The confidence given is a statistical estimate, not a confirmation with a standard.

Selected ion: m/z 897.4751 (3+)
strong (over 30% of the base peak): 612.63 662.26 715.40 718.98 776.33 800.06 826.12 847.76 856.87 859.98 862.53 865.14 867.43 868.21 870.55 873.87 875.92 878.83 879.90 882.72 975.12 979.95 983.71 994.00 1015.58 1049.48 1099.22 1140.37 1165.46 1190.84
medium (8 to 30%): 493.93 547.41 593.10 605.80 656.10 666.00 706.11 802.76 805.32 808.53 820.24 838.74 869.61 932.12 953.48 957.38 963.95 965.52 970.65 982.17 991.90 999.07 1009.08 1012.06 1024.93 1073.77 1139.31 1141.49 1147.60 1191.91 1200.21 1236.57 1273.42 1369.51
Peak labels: {"y5": 593.10, "y6": 706.11, "y7": 869.61, "y18++": 1024.93, "y23+++": 859.98, "b12++": 662.26, "b13++": 718.98, "b14++": 776.33, "b15++": 805.32, "b19++": 1049.48, "b20++": 1099.22, "y11-H2O": 1236.57, "b21-H2O++": 1147.60, "b9-H2O or y8-H2O": 965.52, "b9 or y8": 983.71, "y20++ or y10": 1139.31}
Peptide candidates: {"IGRSEVELVQIVIDGVNYLVDCEK": "90%"}
Elemental formula: C118H196N30O39S
Explained intensity: 25%
Order not shown by the fragments: G2-V6, E7-V12, V16-N17, D21-K24

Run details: Digested with trypsin. Fragmentation = CID. Fragment tolerance: 0.5 m/z.